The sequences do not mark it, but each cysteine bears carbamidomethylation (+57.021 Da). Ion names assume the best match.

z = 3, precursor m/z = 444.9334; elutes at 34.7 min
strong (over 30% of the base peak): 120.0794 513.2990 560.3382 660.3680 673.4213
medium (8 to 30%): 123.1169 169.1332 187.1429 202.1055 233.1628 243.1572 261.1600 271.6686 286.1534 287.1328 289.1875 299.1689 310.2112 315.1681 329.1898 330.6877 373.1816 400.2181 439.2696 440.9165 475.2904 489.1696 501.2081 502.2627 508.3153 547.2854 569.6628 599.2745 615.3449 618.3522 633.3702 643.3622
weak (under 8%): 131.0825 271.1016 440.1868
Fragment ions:
120.0794,immonium F
187.1429,a2
233.1628,internal LF-CO
243.1572,y5-H2O++
261.1600,internal LF
271.6686,y6-H2O++
287.1328,internal TGQ
299.1689,internal GQL
400.2181,b4
513.2990,b5
560.3382,y6
660.3680,b6
673.4213,y7
Sequence: LTGQLFLGGSIVK
Chance of being right: 0.90
Modifications: none
Explained intensity: 59%
Bond coverage: 4 of 12
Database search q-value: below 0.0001
Protein: Methanethiol oxidase (SELENBP1, Q13228)
Organism: Homo sapiens
Precursor neutral mass: 1331.778 Da
Order not fixed by the main ion series: L1-Q4, G8-K13

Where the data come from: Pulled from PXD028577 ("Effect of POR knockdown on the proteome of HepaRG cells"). Sample origin: Homo sapiens. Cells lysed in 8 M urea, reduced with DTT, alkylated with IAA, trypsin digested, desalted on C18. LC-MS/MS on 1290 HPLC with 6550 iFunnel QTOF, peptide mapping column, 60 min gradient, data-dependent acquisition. Sample details: strain: HepaRG; material: differentiated HepaRG cells. Cleavage enzyme: trypsin. Mass spectrometer: 6550 iFunnel Q-TOF LC/MS.